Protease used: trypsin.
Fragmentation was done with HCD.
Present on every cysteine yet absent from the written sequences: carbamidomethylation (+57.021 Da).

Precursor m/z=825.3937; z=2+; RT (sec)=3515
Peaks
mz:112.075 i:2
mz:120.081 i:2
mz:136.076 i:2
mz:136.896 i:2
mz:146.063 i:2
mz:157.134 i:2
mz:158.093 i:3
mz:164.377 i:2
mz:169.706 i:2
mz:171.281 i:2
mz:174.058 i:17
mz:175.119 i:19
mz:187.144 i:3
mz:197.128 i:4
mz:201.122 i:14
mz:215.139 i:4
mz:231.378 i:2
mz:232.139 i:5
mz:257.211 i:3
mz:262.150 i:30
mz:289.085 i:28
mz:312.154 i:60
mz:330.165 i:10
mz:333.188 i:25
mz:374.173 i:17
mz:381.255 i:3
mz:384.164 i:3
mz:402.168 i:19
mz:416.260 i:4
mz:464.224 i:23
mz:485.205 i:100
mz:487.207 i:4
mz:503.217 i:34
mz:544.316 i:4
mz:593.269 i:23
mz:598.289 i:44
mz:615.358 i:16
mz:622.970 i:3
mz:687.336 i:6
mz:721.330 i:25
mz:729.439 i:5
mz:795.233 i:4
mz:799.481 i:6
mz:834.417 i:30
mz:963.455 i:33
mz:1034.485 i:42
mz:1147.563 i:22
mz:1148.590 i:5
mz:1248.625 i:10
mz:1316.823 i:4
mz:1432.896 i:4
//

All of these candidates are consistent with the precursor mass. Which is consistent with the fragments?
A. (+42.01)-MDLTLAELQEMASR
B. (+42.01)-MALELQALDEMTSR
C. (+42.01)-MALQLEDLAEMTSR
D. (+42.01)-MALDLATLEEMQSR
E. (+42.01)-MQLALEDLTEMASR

Choice A, (+42.01)-MDLTLAELQEMASR. Per candidate, the matched b and y ions number 16 for A, 3 for B, 3 for C, 3 for D and 6 for E.

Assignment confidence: confident, 99%
Identified fragments:
y1: 175.119
y2: 262.150
y3: 333.188
y4: 464.224
y5: 593.269
y6: 721.330
y7: 834.417
y8: 963.455
y9: 1034.485
y10: 1147.563
y11: 1248.625
b1: 174.058
b2: 289.085
b3: 402.168
b4: 503.217
b6: 687.336
y1-NH3: 158.093
b3-H2O: 384.164
b4-H2O: 485.205
b5-H2O: 598.289
a1: 146.063
a3: 374.173
int. LT-CO: 187.144
int. LT-H2O: 197.128
int. LT: 215.139
int. DLT-H2O: 312.154
int. DLT: 330.165